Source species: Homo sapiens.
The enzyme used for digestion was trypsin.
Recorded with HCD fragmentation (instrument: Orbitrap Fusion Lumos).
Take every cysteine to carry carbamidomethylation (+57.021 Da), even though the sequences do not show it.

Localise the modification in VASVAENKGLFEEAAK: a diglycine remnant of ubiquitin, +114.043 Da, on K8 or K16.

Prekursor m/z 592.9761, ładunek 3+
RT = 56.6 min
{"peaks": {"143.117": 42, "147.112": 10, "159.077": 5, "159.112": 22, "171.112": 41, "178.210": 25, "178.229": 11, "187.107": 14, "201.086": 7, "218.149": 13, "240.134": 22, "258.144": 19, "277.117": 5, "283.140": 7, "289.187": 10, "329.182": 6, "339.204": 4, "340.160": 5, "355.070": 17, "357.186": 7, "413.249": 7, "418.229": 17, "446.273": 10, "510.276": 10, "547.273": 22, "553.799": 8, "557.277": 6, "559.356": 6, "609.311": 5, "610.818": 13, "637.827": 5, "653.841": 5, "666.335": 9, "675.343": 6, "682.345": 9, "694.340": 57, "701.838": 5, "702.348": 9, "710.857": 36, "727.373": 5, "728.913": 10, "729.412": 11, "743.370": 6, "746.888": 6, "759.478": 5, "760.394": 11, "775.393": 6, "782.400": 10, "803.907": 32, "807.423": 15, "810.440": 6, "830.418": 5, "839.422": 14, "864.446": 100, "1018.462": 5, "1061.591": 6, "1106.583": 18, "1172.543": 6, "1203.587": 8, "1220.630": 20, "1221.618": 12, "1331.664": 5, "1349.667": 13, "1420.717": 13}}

Site assignment: K8 (VASVAENK(gg)GLFEEAAK). Supporting ion data: y5 at 547.273, y6 at 694.340 and y8 at 864.446. Fit: K8, not K16.

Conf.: 0.99
Annotated peaks:
147.112,y1
218.149,y2
289.187,y3
418.229,y4
547.273,y5
694.340,y6
807.423,y7
864.446,y8
1106.583,y9
553.799,y9²⁺
1220.630,y10
610.818,y10²⁺
1349.667,y11
675.343,y11²⁺
1420.717,y12
710.857,y12²⁺
760.394,y13²⁺
803.907,y14²⁺
839.422,y15²⁺
171.112,b2
258.144,b3
1203.587,y10-NH3
1331.664,y11-H2O
666.335,y11-H2O²⁺
702.348,y12-NH3²⁺
830.418,y15-H2O²⁺
240.134,b3-H2O
339.204,b4-H2O
143.117,a2
159.077,int(AS)
159.112,int(SV-CO)
187.107,int(SV)
201.086,int(AE)
277.117,int(FE)
329.182,int(ASVA)
357.186,int(NK(gg))
413.249,int(K(gg)GL)